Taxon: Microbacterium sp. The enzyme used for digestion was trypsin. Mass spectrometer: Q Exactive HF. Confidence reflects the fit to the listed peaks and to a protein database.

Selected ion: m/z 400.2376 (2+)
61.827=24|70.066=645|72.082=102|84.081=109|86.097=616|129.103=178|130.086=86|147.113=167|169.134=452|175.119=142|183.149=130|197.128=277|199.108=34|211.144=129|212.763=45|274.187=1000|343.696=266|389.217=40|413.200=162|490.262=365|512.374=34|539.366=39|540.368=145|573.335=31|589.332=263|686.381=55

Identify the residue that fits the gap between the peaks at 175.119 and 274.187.
The residue matching the gap of 99.068 is valine (V), residue mass 99.068.

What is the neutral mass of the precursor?
798.461 Da [(m/z − 1.00728) × 2].

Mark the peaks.
70.066,imm(P)
72.082,imm(V)
86.097,imm(L/I)
169.134,internal PV-CO
175.119,y1+
183.149,a2+
197.128,internal PV
211.144,b2+
274.187,y2+
343.696,y6++
389.217,y3+
490.262,y4+
589.332,y5+
686.381,y6+

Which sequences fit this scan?
LPVTDVR (prob. 99%)

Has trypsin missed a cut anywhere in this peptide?
No site was missed.